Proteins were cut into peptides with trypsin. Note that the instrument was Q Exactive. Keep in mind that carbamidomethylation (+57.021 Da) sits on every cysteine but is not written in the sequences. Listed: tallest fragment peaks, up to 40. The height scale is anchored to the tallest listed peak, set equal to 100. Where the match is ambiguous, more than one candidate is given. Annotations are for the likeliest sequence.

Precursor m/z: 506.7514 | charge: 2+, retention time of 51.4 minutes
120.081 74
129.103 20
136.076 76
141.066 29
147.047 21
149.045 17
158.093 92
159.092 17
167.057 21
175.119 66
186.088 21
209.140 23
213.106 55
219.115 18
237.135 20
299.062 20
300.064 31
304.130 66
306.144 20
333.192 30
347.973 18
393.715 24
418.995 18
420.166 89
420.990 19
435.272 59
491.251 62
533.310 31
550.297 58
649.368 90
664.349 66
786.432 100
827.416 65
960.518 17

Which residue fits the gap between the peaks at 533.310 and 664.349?
For a gap of 131.039, the match is methionine (M), with residue mass 131.040.

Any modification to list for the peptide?
No modifications to list.

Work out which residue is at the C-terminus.
K, that is, lysine.

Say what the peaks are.
333.19 = y2 +WK, 533.31 = y4 +LS, 664.35 = y5 +M, 827.42 = y6 +Y, 186.09 = b2 +NA, 129.10 = y1-H2O, 158.09 = a2, 136.08 = Y immonium, 159.09 = W immonium

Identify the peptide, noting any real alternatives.
NAYMLSWK [secure]